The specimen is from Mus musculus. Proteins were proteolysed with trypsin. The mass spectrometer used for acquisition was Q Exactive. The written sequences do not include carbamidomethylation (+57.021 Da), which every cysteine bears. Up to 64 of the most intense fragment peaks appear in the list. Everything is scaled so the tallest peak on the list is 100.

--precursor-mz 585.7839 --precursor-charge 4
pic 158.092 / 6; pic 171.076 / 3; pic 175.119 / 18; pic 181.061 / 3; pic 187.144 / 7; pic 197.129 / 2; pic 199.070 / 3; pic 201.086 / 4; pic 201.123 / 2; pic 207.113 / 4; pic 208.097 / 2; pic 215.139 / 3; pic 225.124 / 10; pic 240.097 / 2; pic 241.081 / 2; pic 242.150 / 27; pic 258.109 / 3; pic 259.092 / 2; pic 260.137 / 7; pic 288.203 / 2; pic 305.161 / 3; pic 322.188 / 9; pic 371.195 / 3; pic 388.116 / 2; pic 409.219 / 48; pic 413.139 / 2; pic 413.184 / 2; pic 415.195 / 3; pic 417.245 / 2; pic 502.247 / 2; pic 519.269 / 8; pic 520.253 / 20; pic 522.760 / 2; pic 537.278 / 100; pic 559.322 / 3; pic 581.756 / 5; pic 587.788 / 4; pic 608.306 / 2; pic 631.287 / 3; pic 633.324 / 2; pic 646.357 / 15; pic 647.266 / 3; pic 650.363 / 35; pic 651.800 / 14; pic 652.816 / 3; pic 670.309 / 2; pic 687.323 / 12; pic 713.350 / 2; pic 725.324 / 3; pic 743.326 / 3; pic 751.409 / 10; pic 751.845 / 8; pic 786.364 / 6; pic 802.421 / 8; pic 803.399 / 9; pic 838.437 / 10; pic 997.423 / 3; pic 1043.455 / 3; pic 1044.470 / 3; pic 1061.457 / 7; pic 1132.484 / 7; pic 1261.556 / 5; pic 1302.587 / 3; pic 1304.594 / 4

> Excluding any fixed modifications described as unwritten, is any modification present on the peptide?
Yes, report oxidation on M5.

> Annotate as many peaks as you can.
175.119 [y(1)], 322.188 [y(2)], 409.219 [y(3)], 537.278 [y(4)], 650.363 [y(5)], 751.409 [y(6)], 838.437 [y(7)], 242.150 [b(2)], 371.195 [b(3)], 647.266 [b(5)], 522.760 [b(8)^2+], 1302.587 [b(10)], 651.800 [b(10)^2+], 687.323 [b(11)^2+], 751.845 [b(12)^2+], 158.092 [y(1)-NH3], 305.161 [y(2)-NH3], 519.269 [y(4)-H2O], 520.253 [y(4)-NH3], 260.137 [y(4)-H2O^2+], 225.124 [b(2)-NH3], 743.326 [b(6)-NH3], 786.364 [b(13)-H2O^2+], 187.144 [int(TL-CO)], 197.129 [int(TL-H2O)], 201.086 [int(EA)], 215.139 [int(TL)], 240.097 [int(QE-H2O)], 241.081 [int(EE-H2O)], 258.109 [int(QE)], 259.092 [int(EE)], 415.195 [int(REE)]

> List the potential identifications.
{"LQEEM[Oxidation]LQREEAESTLQSFR": "99%"}

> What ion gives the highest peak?
Ion: y(4). m/z: 537.278. Corresponds to the last 4 residues (QSFR), charge 1+.

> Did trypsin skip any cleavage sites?
1 missed: after R8.

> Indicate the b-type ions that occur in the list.
b2, b3, b5, b8, b10, b11 and b12.